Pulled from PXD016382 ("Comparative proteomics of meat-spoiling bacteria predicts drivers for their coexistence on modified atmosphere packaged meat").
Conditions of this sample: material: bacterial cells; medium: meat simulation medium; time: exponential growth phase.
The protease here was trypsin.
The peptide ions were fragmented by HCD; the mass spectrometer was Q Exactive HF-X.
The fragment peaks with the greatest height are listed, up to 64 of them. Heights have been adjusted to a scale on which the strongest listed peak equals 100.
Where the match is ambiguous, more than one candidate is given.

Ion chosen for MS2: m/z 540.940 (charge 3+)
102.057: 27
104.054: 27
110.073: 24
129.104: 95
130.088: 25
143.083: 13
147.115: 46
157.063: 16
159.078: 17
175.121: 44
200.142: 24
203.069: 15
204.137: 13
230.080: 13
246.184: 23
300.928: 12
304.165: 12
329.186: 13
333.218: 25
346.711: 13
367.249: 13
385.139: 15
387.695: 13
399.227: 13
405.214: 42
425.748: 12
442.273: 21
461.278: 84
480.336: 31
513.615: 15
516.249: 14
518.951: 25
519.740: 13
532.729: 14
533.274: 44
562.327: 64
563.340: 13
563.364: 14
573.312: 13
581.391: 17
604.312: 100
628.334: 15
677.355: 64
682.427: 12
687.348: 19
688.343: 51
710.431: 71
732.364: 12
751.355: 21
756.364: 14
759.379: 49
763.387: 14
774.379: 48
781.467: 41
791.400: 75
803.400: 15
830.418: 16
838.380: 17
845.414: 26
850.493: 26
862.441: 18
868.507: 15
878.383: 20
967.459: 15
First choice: AKEIMDAANDTGASVK
Chance of being right: 99%
Modifications: none
Elemental formula: C66H113N19O26S
Monoisotopic mass: 1619.7825 Da
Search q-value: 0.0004
Termini: one end was not made by the enzyme
Fragment ions: 102.057: imm E, 104.054: imm M, 129.104: y1-H2O, 130.088: y1-NH3, 147.115: y1, 200.142: b2, 246.184: y2, 329.186: b3, 333.218: y3, 442.273: b4, 461.278: y5, 562.327: y6, 573.312: b5, 677.355: y7, 688.343: b6, 759.379: b7, 774.379: y8-NH3, 791.400: y8, 830.418: b8, 845.414: y9-NH3, 862.441: y9